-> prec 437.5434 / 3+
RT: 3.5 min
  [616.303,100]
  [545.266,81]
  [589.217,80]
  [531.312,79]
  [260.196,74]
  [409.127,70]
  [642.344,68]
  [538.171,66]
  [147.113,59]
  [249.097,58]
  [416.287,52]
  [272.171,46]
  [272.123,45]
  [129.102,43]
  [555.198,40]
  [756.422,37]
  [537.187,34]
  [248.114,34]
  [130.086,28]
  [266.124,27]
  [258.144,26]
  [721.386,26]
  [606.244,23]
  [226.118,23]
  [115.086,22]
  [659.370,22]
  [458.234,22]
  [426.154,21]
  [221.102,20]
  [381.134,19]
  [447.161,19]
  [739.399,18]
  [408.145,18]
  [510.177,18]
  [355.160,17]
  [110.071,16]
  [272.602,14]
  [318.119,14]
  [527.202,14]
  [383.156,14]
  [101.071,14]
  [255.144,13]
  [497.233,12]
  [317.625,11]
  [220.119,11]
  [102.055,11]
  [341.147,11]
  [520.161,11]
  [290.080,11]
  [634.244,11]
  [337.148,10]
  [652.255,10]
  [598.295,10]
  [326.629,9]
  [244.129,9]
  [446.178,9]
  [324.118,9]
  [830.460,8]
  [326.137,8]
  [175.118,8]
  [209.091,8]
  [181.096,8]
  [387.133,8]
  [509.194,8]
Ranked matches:
  QHC(+57.02)EPQDGVIK: 0.99
Calculated mass: 1309.6085 Da | Precursor error: -0.1 ppm | Bond coverage: 8 of 10 | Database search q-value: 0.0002 | Order not shown by the fragments: Q1-H2, G8-V9
Annotation: 147.113: y1 +K; 260.196: y2 +I; 416.287: y4 +GV; 531.312: y5 +D; 659.370: y6 +Q; 756.422: y7 +P; 266.124: b2 +QH; 426.154: b3 +C(+57.02); 555.198: b4 +E; 652.255: b5 +P; 326.629: b5 2+; 129.102: y1-H2O; 130.086: y1-NH3; 642.344: y6-NH3; 739.399: y7-NH3; 248.114: b2-H2O; 249.097: b2-NH3; 408.145: b3-H2O; 409.127: b3-NH3; 537.187: b4-H2O; 538.171: b4-NH3; 634.244: b5-H2O; 317.625: b5-H2O 2+; 318.119: b5-NH3 2+; 101.071: a1; 527.202: a4; 226.118: int. PQ; 272.123: int. DGV; 290.080: int. C(+57.02)E; 337.148: int. EPQ-H2O; 341.147: int. PQD; 355.160: int. EPQ; 387.133: int. C(+57.02)EP; 497.233: int. PQDGV; 102.055: immonium E; 110.071: immonium H

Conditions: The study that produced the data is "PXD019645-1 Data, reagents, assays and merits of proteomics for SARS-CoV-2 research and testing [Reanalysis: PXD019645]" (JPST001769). The proteins had been digested by trypsin. The peptides were measured on Orbitrap Fusion Lumos.